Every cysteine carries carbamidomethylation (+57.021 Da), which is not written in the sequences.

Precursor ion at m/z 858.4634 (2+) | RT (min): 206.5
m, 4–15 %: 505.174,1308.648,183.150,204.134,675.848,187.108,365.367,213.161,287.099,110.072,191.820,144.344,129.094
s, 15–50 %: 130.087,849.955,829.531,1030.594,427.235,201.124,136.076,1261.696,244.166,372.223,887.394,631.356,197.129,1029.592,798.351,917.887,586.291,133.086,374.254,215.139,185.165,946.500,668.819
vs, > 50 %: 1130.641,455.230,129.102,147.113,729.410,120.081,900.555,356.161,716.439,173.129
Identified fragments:
  147.11 y1
  374.25 y3
  716.44 y6
  829.53 y7
  900.56 y8
  1029.59 y9
  1130.64 y10
  1261.70 y11
  631.36 y11^2+
  729.41 y13^2+
  356.16 b3
  455.23 b4
  887.39 b8
  129.10 y1-18
  130.09 y1-17
  201.12 y2-17
  798.35 b7-18
  427.24 a4
  849.96 parent-17^2+
  197.13 int. PV
  215.14 int. IT
  120.08 Imm-F
Likeliest peptide: (pyro)-QFPVMTEAITQIRAK
ID confidence: very strong
Molecular formula: C77H126N20O22S | Calculated mass: 1714.9076 Da | Explained intensity: 70% | Backbone bonds with an ion: 10 of 14 | Species: Homo sapiens | Stretches of unproven order: Q1-F2, T10-I12, R13-A14

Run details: The sample is from Homo sapiens. Sample details: method: Q Exactive, LC-MS/MS. The protease used was trypsin. Which fragmentation method? HCD.